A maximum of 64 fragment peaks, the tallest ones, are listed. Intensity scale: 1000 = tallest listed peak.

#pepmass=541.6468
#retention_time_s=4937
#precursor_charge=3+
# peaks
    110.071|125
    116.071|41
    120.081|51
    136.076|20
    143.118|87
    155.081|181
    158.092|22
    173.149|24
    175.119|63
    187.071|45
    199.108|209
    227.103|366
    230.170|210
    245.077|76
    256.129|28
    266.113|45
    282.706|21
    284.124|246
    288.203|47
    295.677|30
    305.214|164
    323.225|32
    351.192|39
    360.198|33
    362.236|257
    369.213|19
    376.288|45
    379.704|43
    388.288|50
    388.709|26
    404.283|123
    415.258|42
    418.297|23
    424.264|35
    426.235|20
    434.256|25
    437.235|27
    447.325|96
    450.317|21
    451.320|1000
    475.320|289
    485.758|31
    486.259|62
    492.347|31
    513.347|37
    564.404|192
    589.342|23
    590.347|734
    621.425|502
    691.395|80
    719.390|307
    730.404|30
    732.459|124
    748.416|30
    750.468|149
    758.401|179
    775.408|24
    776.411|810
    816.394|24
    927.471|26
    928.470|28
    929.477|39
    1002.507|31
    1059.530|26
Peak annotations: 451.320: y1+ +K(+304.21) | 564.404: y2+ +L | 282.706: y2++ | 621.425: y3+ +G | 750.468: y4+ +E | 424.264: y5++ +P | 362.236: b1+ +(+304.21)-G | 475.320: b2+ +I | 590.347: b3+ +D | 719.390: b4+ +E | 776.411: b5+ +G | 1002.507: b7+ +PE | 1059.530: b8+ +G | 732.459: y4-H2O+ | 415.258: y5-H2O++ | 758.401: b5-H2O+ | 447.325: a2+ | 691.395: a4+ | 748.416: a5+ | 155.081: internal-GP | 187.071: internal-EG | 199.108: internal-PE-CO | 227.103: internal-PE | 245.077: internal-DE | 266.113: internal-EGP-H2O | 284.124: internal-EGP | 305.214: tag ion
Best hit: (+304.21)-GIDEGPEGLK(+304.21)
Confidence: 99%
Theoretical neutral mass: 1621.9172 Da; Precursor mass error: +0.8 ppm; Backbone bonds with an ion: 9 of 9; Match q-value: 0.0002; From protein: Glycerol-3-phosphate dehydrogenase 1-like protein (GPD1L, Q8N335); Location: 123-132; Organism: Homo sapiens; Observed mass: 1621.919 Da

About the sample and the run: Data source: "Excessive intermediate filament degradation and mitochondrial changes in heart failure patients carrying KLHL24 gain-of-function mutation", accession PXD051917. Source species: Homo sapiens. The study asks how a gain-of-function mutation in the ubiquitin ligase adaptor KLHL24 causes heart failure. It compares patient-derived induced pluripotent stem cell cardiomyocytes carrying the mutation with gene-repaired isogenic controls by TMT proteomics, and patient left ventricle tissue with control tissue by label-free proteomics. Digest: trypsin. How were the spectra acquired? On Orbitrap Exploris 480, using HCD.